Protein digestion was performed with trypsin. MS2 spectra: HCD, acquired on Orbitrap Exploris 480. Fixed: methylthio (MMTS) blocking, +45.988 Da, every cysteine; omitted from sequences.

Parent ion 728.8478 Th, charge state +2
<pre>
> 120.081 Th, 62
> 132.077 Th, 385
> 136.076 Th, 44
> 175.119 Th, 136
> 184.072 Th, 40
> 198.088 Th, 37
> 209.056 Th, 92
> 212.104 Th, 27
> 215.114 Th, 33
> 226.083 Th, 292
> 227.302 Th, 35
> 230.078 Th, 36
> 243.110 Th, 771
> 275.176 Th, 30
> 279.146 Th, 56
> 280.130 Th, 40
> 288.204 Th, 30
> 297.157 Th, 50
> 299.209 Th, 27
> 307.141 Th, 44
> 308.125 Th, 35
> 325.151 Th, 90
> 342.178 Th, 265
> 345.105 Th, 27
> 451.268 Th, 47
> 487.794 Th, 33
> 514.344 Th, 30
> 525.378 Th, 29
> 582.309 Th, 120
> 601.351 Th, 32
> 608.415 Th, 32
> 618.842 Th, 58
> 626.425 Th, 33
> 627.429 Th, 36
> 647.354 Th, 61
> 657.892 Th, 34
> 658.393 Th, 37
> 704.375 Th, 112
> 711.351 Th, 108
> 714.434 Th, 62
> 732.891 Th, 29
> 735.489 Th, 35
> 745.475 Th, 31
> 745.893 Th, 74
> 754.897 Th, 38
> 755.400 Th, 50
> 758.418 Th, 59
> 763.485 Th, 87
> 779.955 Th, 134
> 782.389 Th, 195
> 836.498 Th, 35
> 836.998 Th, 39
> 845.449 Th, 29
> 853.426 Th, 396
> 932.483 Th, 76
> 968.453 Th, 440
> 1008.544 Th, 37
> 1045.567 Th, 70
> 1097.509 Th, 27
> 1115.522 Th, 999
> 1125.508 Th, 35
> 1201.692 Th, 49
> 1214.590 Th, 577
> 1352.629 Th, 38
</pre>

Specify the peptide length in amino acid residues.
Peptide length = 12 residues.

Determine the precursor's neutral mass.
From (m/z − 1.00728) × 2 we get 1455.681 Da.

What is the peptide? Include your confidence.
NQVFDAAEMYLR (confidence 99%)

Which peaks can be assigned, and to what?
m/z 120.081: imm F
m/z 136.076: imm Y
m/z 175.119: y1
m/z 215.114: a2
m/z 226.083: b2-17
m/z 243.110: b2
m/z 288.204: y2
m/z 325.151: b3-17
m/z 342.178: b3
m/z 451.268: y3
m/z 582.309: y4
m/z 711.351: y5
m/z 782.389: y6
m/z 853.426: y7
m/z 968.453: y8
m/z 1097.509: y9-18
m/z 1115.522: y9
m/z 1214.590: y10

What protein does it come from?
AAA-ATPase At2g18193 (At2g18193, Q8GW96), residues 72 to 83; number of other genes with the same peptide: 4.

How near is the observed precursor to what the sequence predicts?
The theoretical value, m/z 728.8481, yields a relative error of -0.4 ppm.